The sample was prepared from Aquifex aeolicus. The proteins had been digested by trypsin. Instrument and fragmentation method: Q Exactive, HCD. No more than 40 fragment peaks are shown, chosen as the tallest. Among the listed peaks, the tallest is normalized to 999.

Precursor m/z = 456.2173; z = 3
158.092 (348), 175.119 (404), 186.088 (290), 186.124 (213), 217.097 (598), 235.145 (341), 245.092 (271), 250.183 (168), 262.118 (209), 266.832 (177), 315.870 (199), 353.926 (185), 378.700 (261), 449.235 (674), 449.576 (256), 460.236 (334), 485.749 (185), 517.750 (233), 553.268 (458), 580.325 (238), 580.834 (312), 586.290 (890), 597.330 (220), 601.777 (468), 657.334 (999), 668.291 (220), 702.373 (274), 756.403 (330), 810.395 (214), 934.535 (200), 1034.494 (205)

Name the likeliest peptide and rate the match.
FNADYVAHGSTGK
Est. probability: 0.99

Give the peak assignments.
158.092 is int NA-CO; 186.088 is int NA; 186.124 is y2-H2O; 245.092 is b2-NH3; 262.118 is b2; 378.700 is y8^2; 449.235 is y5; 460.236 is y9^2; 517.750 is y10^2; 553.268 is y11^2; 586.290 is y6; 601.777 is y12-NH3^2; 657.334 is y7; 756.403 is y8; 1034.494 is y10

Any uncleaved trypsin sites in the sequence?
Count: 0.

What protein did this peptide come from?
Argininosuccinate synthase (argG, O67213), residues 108 to 120.

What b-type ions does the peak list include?
b2.

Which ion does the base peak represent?
For m/z 657.334, the assignment is y7: the last 7 residues (AHGSTGK), charge 1+.